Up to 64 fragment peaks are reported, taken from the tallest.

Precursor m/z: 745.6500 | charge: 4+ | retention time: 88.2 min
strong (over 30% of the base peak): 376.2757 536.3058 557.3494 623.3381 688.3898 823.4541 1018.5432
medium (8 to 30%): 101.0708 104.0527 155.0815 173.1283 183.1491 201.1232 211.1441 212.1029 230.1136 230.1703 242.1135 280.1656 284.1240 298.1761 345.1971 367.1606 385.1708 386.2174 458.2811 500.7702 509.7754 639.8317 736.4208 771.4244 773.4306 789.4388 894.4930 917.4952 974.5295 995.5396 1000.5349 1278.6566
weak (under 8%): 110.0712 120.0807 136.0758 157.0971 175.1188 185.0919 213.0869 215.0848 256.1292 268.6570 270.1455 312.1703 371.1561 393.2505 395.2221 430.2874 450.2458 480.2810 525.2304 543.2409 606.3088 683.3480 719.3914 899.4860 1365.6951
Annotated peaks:
- 101.0708: immonium Q
- 104.0527: immonium M
- 155.0815: internal PG
- 157.0971: internal SP-28
- 173.1283: internal LS-28
- 183.1491: internal PL-28
- 185.0919: internal SP
- 201.1232: internal LS
- 211.1441: internal PL
- 212.1029: internal TQ-18
- 230.1136: internal TQ
- 230.1703: intact tag
- 242.1135: internal SPG
- 268.6570: y2^2
- 280.1656: internal PLS-18
- 284.1240: internal PGE
- 298.1761: internal PLS
- 312.1703: y3^2
- 345.1971: b1
- 371.1561: internal SPGE
- 376.2757: y1
- 385.1708: internal PGET
- 430.2874: a2
- 458.2811: b2
- 536.3058: y2
- 543.2409: internal PGETAS
- 557.3494: b3
- 606.3088: y3-17
- 623.3381: y3
- 639.8317: y10^2
- 683.3480: y11^2
- 688.3898: b4
- 719.3914: y4-17
- 736.4208: y4
- 771.4244: b5-18
- 789.4388: b5
- 823.4541: y5
- 894.4930: y6
- 899.4860: b6-18
- 917.4952: b6
- 995.5396: y7
- 1000.5349: b7-18
- 1018.5432: b7
- 1278.6566: y10
- 1365.6951: y11
What it could be:
* [+229.1629]-DIVMTQTPLSLSVSPGETASISC[+57.0215]K[+229.1629] (very high)
Modified residues: a TMT 6/10/11-plex tag on the N-terminus, carbamidomethylation on C23 and a TMT 6/10/11-plex tag on K24
Calculated monoisotopic mass: 2978.5710 Da
Mass error: -0.0 ppm
Cleavages seen: 16 of 23
Stretches of unproven order: P8-V13, P15-E17

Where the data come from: organism=Canis lupus. The sample: material: serum. Protease for the digest: trypsin. For these measurements the instrument was Q Exactive.